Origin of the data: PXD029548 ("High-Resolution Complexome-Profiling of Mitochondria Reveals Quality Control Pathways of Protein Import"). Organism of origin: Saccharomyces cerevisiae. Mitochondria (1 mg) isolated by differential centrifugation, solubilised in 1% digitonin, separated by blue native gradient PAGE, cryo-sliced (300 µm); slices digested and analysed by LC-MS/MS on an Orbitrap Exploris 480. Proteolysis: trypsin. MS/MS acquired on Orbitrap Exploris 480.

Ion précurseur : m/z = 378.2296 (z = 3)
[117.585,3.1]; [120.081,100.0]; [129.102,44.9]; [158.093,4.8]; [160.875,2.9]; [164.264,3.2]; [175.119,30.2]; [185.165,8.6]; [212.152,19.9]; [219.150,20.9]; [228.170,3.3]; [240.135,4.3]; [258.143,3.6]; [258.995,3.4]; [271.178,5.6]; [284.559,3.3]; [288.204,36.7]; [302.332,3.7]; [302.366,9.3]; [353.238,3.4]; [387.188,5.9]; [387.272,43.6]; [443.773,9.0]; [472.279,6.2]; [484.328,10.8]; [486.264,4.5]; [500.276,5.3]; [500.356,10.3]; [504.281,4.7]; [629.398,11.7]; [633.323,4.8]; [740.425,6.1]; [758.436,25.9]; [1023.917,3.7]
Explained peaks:
- y1 +R, 175.119
- y2 +I, 288.204
- y3 +V, 387.272
- y4 +L, 500.356
- y5 +E, 629.398
- y6 +E, 758.436
- y7 2+ +K, 443.773
- b4, 504.281
- b5 +E, 633.323
- y1-NH3, 158.093
- y2-NH3, 271.178
- y6-H2O, 740.425
- b4-H2O, 486.264
- a2, 219.150
- internal-VK, 228.170
- internal-KE-H2O, 240.135
- internal-KE, 258.143
- internal-KEE, 387.188
- imm(F), 120.081
Call: FVKEELVIR
Estimated confidence: high
PTMs: none; Molecular formula: C53H89N13O14; Monoisotopic mass: 1131.6652 Da; Share of listed intensity explained: 72%; Cleavages seen: 7 of 8; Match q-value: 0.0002; Source protein: [Pyruvate dehydrogenase (acetyl-transferring)] kinase 2, mitochondrial (PKP2, P53170); Organism: Saccharomyces cerevisiae; Measured neutral mass: 1131.667 Da